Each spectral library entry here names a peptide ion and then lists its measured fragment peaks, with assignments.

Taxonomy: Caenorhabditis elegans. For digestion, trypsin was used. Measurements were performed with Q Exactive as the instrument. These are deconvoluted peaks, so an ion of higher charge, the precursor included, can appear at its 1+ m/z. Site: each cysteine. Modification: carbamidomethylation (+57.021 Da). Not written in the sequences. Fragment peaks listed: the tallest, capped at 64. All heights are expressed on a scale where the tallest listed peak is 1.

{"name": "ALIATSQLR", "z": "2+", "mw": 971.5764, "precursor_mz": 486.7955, "msms": {"675.377": [1.00, "y(6)"], "157.133": [0.58, "a(2)"], "604.340": [0.57, "y(5)"], "788.462": [0.57, "y(7)"], "185.128": [0.44, "b(2)"], "503.292": [0.16, "y(4)"], "770.448": [0.13, "y(7)-18"], "298.212": [0.12, "b(3)"], "175.119": [0.09, "y(1)"], "657.367": [0.08, "y(6)-18"], "288.203": [0.04, "y(2)"], "199.180": [0.04, "int. LI-28"], "329.186": [0.03, "y(6)-18^2"], "658.347": [0.03, "y(6)-17"], "253.191": 0.02, "529.235": 0.02, "227.175": [0.02, "int. LI"], "545.338": 0.02, "152.056": 0.02, "784.322": 0.02, "416.256": [0.02, "y(3)"], "611.302": 0.02, "193.097": 0.01, "369.249": [0.01, "b(4)"], "158.092": [0.01, "y(1)-17"], "271.174": [0.01, "y(2)-17"], "147.112": 0.01, "173.092": [0.01, "int. AT"], "589.322": 0.01, "216.097": [0.01, "int. SQ"]}}
Confidence: very strong